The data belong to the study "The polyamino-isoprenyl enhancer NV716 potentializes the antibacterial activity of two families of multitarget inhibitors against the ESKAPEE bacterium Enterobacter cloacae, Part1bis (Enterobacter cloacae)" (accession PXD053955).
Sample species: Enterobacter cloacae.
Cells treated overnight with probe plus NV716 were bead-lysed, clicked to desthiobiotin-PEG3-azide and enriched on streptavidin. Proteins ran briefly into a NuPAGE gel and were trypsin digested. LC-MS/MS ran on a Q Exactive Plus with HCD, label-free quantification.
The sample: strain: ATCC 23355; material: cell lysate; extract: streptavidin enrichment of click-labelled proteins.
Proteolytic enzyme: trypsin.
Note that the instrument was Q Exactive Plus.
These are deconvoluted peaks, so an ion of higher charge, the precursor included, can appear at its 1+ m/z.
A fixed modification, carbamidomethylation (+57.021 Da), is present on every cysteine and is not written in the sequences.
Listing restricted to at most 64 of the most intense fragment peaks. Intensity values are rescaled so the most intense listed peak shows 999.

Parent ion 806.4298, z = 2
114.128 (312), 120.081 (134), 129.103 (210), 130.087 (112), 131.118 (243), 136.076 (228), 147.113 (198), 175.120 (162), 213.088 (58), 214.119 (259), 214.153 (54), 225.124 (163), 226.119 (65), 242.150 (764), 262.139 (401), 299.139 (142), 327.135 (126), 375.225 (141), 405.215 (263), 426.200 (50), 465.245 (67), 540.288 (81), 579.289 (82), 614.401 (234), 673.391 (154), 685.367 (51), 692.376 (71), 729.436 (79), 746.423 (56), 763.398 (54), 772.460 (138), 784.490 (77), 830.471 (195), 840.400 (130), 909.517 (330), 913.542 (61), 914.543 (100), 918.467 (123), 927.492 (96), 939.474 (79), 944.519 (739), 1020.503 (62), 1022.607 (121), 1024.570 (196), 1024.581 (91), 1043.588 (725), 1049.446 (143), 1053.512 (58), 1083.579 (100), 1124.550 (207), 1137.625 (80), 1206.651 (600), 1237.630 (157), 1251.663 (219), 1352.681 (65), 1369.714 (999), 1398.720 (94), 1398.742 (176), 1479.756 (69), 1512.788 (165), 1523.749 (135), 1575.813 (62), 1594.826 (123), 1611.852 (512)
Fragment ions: y1 = 147.11, y2 = 262.14, y3 = 375.23, y6 = 673.39, y7 = 772.46, y8 = 909.52, y9 = 1022.61, y10 = 1137.63, y11 = 1251.66, y12 = 1398.74, y13 = 1512.79, b2 = 214.12, b7 = 840.40, b8 = 939.47, b9 = 1053.51, b10 = 1124.55, b11 = 1237.63, y1-H2O = 129.10, y1-NH3 = 130.09, precursor = 1611.85, DLHV internal = 465.25, F immonium = 120.08
First choice: VNFNDLHVNALIDK
Confidence: very strong
Formula: C72H114N20O22
Theoretical neutral mass: 1610.8417 Da
Explained intensity: 33%
Bonds covered: 13 of 13
Precursor neutral mass: 1610.845 Da